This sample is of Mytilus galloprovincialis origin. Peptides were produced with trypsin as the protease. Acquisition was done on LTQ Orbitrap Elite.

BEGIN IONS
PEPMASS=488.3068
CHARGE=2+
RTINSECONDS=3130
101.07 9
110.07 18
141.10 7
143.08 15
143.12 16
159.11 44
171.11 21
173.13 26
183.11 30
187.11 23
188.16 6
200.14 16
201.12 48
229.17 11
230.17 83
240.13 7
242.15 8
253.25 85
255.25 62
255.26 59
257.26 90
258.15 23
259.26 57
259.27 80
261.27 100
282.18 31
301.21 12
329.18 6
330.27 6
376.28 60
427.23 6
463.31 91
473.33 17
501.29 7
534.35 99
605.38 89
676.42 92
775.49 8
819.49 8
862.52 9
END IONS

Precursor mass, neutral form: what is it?
(m/z − 1.00728) × 2 = 974.599 Da.

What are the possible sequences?
ISVAAASK[TMT6plex]
P(correct): 0.99
Alternative assignments: nothing close

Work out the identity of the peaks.
173.13 a2+
183.11 b2-H2O+
201.12 b2+
230.17 whole tag
240.13 SVA-H2O internal
242.15 VAA internal
258.15 SVA internal
282.18 b3-H2O+
329.18 SVAA internal
376.28 y1+
463.31 y2+
534.35 y3+
605.38 y4+
676.42 y5+
775.49 y6+
862.52 y7+

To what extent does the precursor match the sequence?
Against the calculated m/z of 488.3054, the error is +2.8 ppm.

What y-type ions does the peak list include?
y1, y2, y3, y4, y5, y6 and y7.